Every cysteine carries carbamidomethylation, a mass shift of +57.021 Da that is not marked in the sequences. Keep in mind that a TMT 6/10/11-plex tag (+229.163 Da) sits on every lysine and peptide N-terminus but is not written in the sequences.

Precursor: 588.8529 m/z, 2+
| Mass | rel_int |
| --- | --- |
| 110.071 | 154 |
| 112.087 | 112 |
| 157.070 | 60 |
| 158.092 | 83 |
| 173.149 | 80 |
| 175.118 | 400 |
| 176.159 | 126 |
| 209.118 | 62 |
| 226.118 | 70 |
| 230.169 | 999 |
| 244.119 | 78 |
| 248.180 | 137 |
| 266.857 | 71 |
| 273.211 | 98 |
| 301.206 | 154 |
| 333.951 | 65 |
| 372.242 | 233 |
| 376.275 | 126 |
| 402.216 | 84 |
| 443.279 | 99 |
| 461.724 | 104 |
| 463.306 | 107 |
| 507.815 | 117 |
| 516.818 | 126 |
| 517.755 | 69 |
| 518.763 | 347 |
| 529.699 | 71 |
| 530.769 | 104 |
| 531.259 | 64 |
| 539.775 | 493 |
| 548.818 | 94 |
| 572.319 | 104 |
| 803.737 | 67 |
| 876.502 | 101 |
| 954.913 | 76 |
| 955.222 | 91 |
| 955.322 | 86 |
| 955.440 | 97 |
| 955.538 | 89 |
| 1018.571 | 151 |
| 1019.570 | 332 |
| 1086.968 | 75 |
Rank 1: AAAEAASK
Assignment confidence: 98%
Mods: only the fixed ones | Calculated mass: 1175.6916 Da | Matched intensity: 32% | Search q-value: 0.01 | Measured neutral mass: 1175.691 Da | Order not shown by the fragments: none
Labelled peaks: {"376.275": "y1", "463.306": "y2", "876.502": "y7", "301.206": "b1", "372.242": "b2", "443.279": "b3", "572.319": "b4", "273.211": "a1", "230.169": "intact tag"}

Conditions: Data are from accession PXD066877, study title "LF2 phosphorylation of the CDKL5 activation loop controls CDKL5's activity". The sample comes from Chlamydomonas reinhardtii. Proteins were subjected to digestion with trypsin. Dissociation method: HCD.